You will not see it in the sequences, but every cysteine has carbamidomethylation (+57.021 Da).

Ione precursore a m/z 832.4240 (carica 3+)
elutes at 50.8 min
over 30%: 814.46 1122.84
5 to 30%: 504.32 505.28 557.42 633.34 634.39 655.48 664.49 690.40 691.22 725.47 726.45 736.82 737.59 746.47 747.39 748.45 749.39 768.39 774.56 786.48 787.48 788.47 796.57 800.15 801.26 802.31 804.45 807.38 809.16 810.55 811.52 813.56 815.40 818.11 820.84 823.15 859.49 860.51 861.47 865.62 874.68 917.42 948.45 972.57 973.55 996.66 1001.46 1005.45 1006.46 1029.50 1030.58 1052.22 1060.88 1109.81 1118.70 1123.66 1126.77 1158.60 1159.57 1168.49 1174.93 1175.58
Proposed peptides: {"CLKSPLETLALTYGSLDEEDLK": "high"}
Theoretical neutral mass: 2494.2513 Da | Precursor mass error: -0.4 ppm | Share of listed intensity explained: 24% | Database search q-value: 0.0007 | Observed mass: 2494.250 Da | Order taken from the database: C1-A10, L11-T12, E19-D20, L21-K22
Fragment annotation: y4 = 504.32, y5 = 633.34, y6 = 748.45, y8 = 948.45, y9 = 1005.45, b10^2+ = 557.42, b12^2+ = 664.49, b14^2+ = 774.56, b15^2+ = 818.11, b16^2+ = 874.68, b18^2+ = 996.66, b20^2+ = 1118.70, b12-18^2+ = 655.48, b16-18^2+ = 865.62, y6 isotope = 749.39, y9 isotope = 1006.46

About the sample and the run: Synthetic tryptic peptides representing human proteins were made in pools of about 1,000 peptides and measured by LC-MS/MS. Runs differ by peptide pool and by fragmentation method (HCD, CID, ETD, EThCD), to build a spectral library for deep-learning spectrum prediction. MS instrument: Orbitrap Fusion ETD | fragmentation: CID. Low-resolution MS/MS; allow 0.5 m/z on fragment masses. The sample consists of synthetic peptides.